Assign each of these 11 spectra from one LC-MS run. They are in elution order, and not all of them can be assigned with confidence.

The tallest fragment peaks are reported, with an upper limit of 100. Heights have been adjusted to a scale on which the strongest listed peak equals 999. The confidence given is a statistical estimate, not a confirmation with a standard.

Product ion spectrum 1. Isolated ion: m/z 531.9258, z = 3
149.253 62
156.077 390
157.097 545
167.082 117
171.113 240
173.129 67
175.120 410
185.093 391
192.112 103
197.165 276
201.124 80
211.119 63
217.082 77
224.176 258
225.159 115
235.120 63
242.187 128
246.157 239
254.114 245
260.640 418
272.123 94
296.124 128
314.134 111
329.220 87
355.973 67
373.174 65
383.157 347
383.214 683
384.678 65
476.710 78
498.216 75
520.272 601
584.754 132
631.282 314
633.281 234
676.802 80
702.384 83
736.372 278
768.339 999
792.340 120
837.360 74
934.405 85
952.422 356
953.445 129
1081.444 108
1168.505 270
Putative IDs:
1) LKEGDVM(+15.99)M(+15.99)GQQVAR (prob. 90%)
PTMs: oxidation on M7 and oxidation on M8
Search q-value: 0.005
Organism: Equus caballus
Order not shown by the fragments: L1-K2, E3-V12
Annotated peaks:
  175.120 y1 +R
  246.157 y2 +A
  676.802 y12^2
  242.187 b2 +LK
  224.176 b2-18
  225.159 b2-17

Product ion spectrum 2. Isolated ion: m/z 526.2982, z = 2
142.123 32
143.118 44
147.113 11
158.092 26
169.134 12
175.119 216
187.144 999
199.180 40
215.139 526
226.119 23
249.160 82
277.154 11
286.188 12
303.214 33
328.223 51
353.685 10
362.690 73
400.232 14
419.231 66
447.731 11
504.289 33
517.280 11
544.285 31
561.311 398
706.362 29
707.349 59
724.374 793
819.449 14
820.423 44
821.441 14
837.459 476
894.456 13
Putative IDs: no reliable match

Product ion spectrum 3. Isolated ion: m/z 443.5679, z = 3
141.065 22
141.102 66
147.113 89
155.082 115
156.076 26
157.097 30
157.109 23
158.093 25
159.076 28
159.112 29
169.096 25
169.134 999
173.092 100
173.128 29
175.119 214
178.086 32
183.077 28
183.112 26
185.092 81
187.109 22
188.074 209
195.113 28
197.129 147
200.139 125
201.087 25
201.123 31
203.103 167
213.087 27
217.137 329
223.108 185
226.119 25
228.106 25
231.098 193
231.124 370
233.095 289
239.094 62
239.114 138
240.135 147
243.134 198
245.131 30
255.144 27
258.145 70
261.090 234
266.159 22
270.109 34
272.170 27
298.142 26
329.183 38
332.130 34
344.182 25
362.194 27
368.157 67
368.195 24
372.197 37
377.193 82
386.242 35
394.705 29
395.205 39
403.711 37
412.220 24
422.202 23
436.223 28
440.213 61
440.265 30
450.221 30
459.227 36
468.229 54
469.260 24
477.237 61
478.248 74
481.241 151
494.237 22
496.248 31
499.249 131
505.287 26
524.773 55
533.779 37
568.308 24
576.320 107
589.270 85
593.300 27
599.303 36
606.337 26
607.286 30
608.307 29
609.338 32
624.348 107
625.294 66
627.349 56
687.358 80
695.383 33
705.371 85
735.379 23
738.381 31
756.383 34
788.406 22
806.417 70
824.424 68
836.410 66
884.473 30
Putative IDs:
1) LMEAKEKHTEL (prob. 98%)
PTMs: none
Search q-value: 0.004
Organism: Equus caballus
Order not shown by the fragments: E3-A4, T9-E10
Annotated peaks:
  362.194 y3 +TEL
  499.249 y4 +H
  627.349 y5 +K
  756.383 y6 +E
  884.473 y7 +K
  608.307 y10^2 +MEA
  245.131 b2 +LM
  599.303 b10^2
  243.134 y2-18
  344.182 y3-18
  481.241 y4-18
  609.338 y5-18
  738.381 y6-18
  469.260 y8-18^2
  533.779 y9-18^2
  217.137 a2

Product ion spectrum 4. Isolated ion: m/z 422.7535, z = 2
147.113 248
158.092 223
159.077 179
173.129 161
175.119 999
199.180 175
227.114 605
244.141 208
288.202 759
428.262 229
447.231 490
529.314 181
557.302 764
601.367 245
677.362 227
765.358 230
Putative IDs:
1) SRLAELR (prob. 70%)
Annotated peaks:
  175.119 y1 +R
  288.202 y2 +L
  601.367 y5 +LAE
  244.141 b2 +SR
  428.262 b4 +LA
  557.302 b5 +E
  158.092 y1-17
  227.114 b2-17

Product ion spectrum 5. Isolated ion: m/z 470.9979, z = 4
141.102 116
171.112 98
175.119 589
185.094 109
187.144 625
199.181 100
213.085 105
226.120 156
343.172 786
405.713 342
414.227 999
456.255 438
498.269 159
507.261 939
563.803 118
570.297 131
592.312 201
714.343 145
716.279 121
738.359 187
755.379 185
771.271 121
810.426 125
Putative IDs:
1) AQQQSSGLRGIAPMPPSR (prob. 90%)
PTMs: none
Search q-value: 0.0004
Organism: Equus caballus
Order not shown by the fragments: A1-G10, A12-M14
Annotated peaks:
  175.119 y1 +R
  456.255 y4 +PPS
  755.379 y7 +APM
  507.261 b10^2
  563.803 b11^2 +I
  810.426 b16^2
  738.359 y7-17

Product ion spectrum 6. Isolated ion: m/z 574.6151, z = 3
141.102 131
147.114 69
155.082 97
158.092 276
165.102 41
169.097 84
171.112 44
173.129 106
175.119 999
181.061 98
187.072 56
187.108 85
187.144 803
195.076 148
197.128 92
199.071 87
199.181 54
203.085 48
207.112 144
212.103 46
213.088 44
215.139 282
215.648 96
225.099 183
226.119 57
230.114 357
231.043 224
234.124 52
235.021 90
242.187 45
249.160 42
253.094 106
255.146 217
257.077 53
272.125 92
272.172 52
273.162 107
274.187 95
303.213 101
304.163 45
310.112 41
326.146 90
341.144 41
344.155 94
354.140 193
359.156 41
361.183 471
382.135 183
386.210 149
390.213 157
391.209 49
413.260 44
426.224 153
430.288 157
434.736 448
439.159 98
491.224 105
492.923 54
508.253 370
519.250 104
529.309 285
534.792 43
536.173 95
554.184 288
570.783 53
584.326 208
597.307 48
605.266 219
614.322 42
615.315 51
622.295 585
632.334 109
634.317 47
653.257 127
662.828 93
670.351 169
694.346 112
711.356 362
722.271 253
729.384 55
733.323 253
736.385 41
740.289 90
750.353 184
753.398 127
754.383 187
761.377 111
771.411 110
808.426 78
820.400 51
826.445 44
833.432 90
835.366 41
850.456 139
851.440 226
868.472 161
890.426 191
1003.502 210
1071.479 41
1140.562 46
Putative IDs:
1) TQAPPSHLEELEGSAR (prob. 90%)
PTMs: none
Order not shown by the fragments: T1-Q2, P5-S6, G13-A15
Annotated peaks:
  175.119 y1 +R
  390.213 y4 +GSA
  519.250 y5 +E
  632.334 y6 +L
  761.377 y7 +E
  890.426 y8 +E
  1003.502 y9 +L
  1140.562 y10 +H
  570.783 y10^2
  662.828 y12^2 +PS
  711.356 y13^2 +P
  230.114 b2 +TQ
  158.092 y1-17
  614.322 y6-18
  615.315 y6-17
  212.103 b2-18
  213.088 b2-17

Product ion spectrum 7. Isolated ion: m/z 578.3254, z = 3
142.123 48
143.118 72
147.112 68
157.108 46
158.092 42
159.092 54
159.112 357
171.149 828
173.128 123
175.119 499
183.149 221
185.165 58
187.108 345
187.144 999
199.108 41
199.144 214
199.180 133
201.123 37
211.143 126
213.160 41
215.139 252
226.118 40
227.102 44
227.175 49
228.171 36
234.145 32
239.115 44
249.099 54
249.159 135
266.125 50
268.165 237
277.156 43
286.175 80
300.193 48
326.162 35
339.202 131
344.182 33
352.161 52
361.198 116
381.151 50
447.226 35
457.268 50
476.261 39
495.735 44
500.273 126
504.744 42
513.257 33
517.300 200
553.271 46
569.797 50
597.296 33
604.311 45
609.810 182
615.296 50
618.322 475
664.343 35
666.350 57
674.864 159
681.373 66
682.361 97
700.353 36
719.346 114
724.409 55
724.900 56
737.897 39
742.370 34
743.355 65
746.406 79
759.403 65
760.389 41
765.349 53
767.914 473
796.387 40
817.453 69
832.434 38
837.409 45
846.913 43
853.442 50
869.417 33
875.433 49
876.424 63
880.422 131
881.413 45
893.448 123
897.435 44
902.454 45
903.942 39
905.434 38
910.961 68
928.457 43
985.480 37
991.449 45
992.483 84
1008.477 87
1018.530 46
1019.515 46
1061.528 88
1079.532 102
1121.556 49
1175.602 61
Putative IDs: not identified

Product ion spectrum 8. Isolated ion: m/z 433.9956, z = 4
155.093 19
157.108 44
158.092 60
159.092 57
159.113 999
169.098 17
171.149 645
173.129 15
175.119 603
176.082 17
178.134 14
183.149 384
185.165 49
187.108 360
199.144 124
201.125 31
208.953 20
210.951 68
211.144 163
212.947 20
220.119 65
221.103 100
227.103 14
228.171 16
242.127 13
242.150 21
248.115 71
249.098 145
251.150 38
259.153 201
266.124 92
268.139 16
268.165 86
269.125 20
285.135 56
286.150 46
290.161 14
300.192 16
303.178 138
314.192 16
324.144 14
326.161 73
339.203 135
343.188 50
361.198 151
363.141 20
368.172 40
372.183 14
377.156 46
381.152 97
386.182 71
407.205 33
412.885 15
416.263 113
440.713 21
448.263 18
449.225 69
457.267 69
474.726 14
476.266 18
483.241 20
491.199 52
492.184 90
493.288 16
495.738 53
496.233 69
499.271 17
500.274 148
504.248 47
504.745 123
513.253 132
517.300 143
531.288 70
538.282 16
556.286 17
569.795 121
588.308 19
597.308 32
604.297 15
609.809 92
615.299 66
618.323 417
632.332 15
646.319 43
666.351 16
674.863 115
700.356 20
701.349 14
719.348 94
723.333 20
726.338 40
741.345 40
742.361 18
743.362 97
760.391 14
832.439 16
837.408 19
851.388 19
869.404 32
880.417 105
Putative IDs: none found
A peptide near this m/z would explain some peaks: TFHLGVDDIQR, charge 3, m/z 434.23; its peaks: y1 175.119, y2 303.178, b3 386.182, y3 416.263, y4 531.288, b5 556.286, y5 646.319

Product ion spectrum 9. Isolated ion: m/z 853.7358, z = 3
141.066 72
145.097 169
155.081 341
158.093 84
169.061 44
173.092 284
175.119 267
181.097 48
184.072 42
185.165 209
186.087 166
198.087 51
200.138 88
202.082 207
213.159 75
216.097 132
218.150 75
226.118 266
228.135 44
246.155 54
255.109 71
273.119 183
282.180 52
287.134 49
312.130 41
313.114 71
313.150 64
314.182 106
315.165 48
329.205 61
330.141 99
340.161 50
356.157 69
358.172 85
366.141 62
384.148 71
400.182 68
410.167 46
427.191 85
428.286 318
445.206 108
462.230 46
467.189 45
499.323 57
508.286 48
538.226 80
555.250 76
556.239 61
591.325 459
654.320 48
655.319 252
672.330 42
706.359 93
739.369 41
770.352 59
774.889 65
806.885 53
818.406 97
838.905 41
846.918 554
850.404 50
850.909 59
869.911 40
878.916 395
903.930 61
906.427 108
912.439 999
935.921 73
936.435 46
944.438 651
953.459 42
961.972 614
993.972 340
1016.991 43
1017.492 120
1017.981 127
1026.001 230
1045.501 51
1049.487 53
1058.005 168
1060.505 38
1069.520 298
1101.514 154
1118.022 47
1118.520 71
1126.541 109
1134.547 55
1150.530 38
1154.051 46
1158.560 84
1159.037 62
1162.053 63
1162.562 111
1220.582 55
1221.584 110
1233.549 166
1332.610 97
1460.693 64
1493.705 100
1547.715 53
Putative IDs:
1) ATANSQVMGSANSTLRAEDM(+15.99)YVAR (prob. 99%)
PTMs: oxidation on M20
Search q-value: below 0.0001
Organism: Equus caballus
Order not shown by the fragments: A1-T2, A3-N4, A11-L15, R16-E18, Y21-V22
Annotated peaks:
  175.119 y1 +R
  246.155 y2 +A
  508.286 y4 +YV
  655.319 y5 +M(+15.99)
  770.352 y6 +D
  1126.541 y9 +RAE
  806.885 y14^2
  850.404 y15^2 +S
  878.916 y16^2 +G
  944.438 y17^2 +M
  993.972 y18^2 +V
  1058.005 y19^2 +Q
  1101.514 y20^2 +S
  173.092 b2 +AT
  358.172 b4 +AN
  445.206 b5 +S
  672.330 b7 +QV
  158.093 y1-17
  591.325 y5-64
  906.427 y8-64
  774.889 y14-64^2
  818.406 y15-64^2
  846.918 y16-64^2
  869.911 y16-18^2
  912.439 y17-64^2
  935.921 y17-17^2
  961.972 y18-64^2
  1026.001 y19-64^2
  1049.487 y19-17^2
  1069.520 y20-64^2
  155.081 b2-18
  226.118 b3-18
  340.161 b4-18
  427.191 b5-18
  555.250 b6-18
  556.239 b6-17
  654.320 b7-18
  145.097 a2
  198.087 GSA-18 internal
  216.097 GSA internal
  255.109 ANS-18 internal
  273.119 ANS internal
  287.134 TAN internal
  312.130 NSQ-18 internal
  315.165 SQV internal
  330.141 NSQ internal
  850.909 y15^2 isotope

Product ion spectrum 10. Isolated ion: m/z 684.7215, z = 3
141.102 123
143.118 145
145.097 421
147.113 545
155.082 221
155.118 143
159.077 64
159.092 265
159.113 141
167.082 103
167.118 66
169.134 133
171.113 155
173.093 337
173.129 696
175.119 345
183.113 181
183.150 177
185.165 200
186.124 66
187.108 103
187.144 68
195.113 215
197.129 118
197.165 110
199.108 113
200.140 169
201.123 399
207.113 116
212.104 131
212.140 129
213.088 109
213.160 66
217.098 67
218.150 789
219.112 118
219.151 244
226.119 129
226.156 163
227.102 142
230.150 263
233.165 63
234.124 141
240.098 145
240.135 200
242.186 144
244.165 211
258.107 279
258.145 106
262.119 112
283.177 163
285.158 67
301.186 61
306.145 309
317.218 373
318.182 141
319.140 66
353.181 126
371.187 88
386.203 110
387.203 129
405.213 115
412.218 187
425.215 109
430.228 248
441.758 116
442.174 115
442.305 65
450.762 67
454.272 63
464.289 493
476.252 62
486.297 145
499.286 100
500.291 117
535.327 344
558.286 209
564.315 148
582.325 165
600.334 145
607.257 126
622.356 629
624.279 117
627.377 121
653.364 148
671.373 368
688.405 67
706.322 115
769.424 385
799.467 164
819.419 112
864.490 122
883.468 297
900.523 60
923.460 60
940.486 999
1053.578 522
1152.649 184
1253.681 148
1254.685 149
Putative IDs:
1) ATKEQLKTVLGNFSAFVAK (prob. 99%)
PTMs: none
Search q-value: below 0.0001
Organism: Equus caballus
Order not shown by the fragments: A1-T2
Annotated peaks:
  147.113 y1 +K
  218.150 y2 +A
  317.218 y3 +V
  159.113 y3^2
  464.289 y4 +F
  535.327 y5 +A
  622.356 y6 +S
  769.424 y7 +F
  883.468 y8 +N
  940.486 y9 +G
  1053.578 y10 +L
  1152.649 y11 +V
  1253.681 y12 +T
  173.093 b2 +AT
  301.186 b3 +K
  430.228 b4 +E
  558.286 b5 +Q
  671.373 b6 +L
  799.467 b7 +K
  900.523 b8 +T
  450.762 b8^2
  500.291 b9^2 +V
  200.140 y2-18
  201.123 y2-17
  923.460 y9-17
  155.082 b2-18
  283.177 b3-18
  412.218 b4-18
  653.364 b6-18
  441.758 b8-18^2
  145.097 a2
  143.118 LG-28 internal
  159.077 SA internal
  171.113 LG internal
  185.165 VL-28 internal
  212.140 TK-18 internal
  213.160 VL internal
  219.112 AF internal
  230.150 TK internal
  234.124 NF-28 internal
  240.098 EQ-18 internal
  240.135 KE-18 internal
  242.186 LK internal
  258.107 EQ internal
  258.145 KE internal
  262.119 NF internal
  285.158 LGN internal
  306.145 FSA internal
  318.182 AFV internal
  319.140 GNF internal
  386.203 KEQ internal
  405.213 SAFV internal
  442.305 LKTV internal
  499.286 KEQL internal
  1254.685 y12 isotope

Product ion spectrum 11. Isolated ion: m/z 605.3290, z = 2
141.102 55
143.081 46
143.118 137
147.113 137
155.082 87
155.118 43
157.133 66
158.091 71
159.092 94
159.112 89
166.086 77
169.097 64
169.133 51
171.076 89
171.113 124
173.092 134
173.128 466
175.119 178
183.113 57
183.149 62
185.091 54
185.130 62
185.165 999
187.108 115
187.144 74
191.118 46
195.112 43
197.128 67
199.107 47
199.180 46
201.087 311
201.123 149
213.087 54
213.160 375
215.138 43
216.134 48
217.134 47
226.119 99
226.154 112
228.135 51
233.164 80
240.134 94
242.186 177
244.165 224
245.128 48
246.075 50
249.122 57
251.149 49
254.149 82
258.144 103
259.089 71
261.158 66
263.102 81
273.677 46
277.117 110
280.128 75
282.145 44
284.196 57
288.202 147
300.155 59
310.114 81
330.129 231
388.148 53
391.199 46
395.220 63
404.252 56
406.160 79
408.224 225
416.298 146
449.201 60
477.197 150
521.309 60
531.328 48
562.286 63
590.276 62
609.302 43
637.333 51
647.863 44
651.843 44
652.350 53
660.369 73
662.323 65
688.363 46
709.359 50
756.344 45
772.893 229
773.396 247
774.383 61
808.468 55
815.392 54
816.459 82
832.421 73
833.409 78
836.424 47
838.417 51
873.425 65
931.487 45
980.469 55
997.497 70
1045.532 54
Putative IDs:
1) FLLFGLQDEK (prob. 35%)
Annotated peaks:
  147.113 y1 +K
  836.424 y7
  261.158 b2 +FL
  521.309 b4 +LF
  258.144 y2-18
  931.487 y8-18
  1045.532 b9-18
  233.164 a2

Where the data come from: The biological source of the sample is Equus caballus. Digest: trypsin. Spectra were acquired by HCD fragmentation.